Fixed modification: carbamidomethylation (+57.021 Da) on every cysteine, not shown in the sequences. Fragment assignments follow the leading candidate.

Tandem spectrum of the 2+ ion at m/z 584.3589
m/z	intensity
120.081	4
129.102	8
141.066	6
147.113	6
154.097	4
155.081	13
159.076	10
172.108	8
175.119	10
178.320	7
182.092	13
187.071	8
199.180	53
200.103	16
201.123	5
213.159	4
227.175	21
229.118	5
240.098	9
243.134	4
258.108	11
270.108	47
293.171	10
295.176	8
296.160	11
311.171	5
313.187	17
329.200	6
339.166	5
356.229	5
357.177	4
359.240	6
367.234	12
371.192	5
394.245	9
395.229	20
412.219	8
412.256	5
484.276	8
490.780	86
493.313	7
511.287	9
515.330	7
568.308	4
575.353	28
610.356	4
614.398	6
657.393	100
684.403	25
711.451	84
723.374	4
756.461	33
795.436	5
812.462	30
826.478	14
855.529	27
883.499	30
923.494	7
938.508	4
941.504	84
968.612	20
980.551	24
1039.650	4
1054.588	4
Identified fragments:
ion	m/z
y1-H2O+	129.10
y1+	147.11
a2+	172.11
b2-H2O+	182.09
b2+	200.10
b3-H2O+	295.18
b3-NH3+	296.16
b3+	313.19
y7++	329.20
b4-H2O+	394.25
b4-NH3+	395.23
internal-PGSGL	412.22
b4+	412.26
b5-H2O+	493.31
internal-PGSGLV	511.29
p-H2O++	575.35
y7+	657.39
y8+	756.46
y9+	855.53
y10+	968.61
y11+	1039.65
Plausible peptides:
* QAIVVPGSGLVK: probable
Elemental formula: C53H94N14O15 | Theoretical neutral mass: 1166.7023 Da | Mass error: +0.8 ppm | Intensity explained: 34% | Cleavages seen: 6 of 11 | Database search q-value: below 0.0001 | Measured neutral mass: 1166.703 Da | Stretches of unproven order: P6-V11
Likely co-fragmented peptide: LIEQVPELAR/2 at m/z 584.34, with y1+ 175.12, b2+ 227.18, y3+ 359.24, b4+ 484.28, y6+ 684.40, y7+ 812.46, y8+ 941.50, y9+ 1054.59

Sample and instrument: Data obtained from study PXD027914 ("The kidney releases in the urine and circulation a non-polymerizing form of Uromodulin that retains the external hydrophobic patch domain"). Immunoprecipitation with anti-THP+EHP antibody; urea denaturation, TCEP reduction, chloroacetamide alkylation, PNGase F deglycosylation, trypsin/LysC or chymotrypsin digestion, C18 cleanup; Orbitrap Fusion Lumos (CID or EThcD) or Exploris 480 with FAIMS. The sample: organism: Homo sapiens; method: Orbitrap Fusion Lumos, trypsin digest, EThcD. The protease here was trypsin. Fragmentation by HCD.